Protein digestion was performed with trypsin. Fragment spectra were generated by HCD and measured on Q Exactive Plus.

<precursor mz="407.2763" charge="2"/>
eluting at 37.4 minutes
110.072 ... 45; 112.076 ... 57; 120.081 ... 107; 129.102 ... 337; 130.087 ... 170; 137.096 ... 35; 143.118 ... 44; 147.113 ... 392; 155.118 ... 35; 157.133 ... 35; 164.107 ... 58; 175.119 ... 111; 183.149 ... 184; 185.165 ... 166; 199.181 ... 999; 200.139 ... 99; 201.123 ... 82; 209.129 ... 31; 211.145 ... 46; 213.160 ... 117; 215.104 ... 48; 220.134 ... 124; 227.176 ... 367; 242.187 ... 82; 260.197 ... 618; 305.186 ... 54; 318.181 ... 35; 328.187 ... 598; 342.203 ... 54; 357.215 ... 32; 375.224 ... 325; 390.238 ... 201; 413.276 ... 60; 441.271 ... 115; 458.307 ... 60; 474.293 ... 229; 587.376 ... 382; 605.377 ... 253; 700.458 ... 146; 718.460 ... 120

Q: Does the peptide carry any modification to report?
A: No reportable modification.

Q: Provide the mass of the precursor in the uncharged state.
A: Result 812.538 Da; calc: (m/z − 1.00728) × 2.

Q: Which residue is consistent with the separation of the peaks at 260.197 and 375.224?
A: The residue mass of aspartate (D) is 115.027, which matches the gap of 115.027.

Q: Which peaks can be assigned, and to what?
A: 147.11 -> y1 +K, 260.20 -> y2 +L, 375.22 -> y3 +D, 474.29 -> y4 +V, 587.38 -> y5 +L, 700.46 -> y6 +L, 227.18 -> b2 +LL, 129.10 -> y1-H2O, 130.09 -> y1-NH3, 242.19 -> y2-H2O, 357.22 -> y3-H2O, 199.18 -> a2, 185.17 -> int LV-CO, 213.16 -> int LV, 215.10 -> int VD, 328.19 -> int LVD, 441.27 -> int LLVD

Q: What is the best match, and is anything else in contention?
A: LLLVDLK
Reliability: very high

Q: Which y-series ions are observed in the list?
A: y1, y2, y3, y4, y5 and y6.